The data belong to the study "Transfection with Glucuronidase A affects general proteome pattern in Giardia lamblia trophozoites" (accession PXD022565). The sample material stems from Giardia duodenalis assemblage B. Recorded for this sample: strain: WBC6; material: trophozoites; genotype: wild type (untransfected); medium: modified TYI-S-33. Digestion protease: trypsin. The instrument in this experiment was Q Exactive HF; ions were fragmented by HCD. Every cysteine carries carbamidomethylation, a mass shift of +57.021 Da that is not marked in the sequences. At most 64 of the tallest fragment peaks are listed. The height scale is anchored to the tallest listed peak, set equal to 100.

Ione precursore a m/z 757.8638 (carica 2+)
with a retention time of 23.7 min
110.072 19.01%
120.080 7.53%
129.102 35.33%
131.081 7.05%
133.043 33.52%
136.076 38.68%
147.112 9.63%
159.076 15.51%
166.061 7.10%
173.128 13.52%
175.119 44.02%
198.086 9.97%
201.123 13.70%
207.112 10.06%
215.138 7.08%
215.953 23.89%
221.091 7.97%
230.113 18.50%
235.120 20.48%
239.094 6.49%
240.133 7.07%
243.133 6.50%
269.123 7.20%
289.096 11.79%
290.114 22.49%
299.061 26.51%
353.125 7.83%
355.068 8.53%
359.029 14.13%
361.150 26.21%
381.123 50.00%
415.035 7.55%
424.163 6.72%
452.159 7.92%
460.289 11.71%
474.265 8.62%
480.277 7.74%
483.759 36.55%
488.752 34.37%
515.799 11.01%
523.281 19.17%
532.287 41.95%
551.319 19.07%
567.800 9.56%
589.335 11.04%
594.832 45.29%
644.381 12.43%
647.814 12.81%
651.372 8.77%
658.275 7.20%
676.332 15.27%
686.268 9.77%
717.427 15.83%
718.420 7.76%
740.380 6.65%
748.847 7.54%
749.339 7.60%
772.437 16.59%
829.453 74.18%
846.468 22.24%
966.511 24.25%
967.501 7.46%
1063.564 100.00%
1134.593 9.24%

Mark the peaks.
110.072 imm(H)
133.043 imm(C(cam))
136.076 imm(Y)
175.119 y1+
215.138 internal LE-CO
221.091 b2+
235.120 internal PH
243.133 internal LE
289.096 internal GCA
353.125 a3+
381.123 b3+
424.163 a4+
452.159 b4+
474.265 y4+
483.759 y10++
523.281 y11-H2O++
532.287 y11++
567.800 y12++
644.381 y6+
647.814 y13++
658.275 a6+
676.332 y14++
686.268 b6+
748.847 precursor-H2O++
749.339 precursor-NH3++
772.437 y8+
829.453 y9+
966.511 y10+
1063.564 y11+
1134.593 y12+

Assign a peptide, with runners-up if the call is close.
YGCAPHGGAGLGLER (confident, 99%)

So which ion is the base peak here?
Assignment for m/z 1063.564: y11+, i.e. the last 11 residues (PHGGAGLGLER), charge 1+.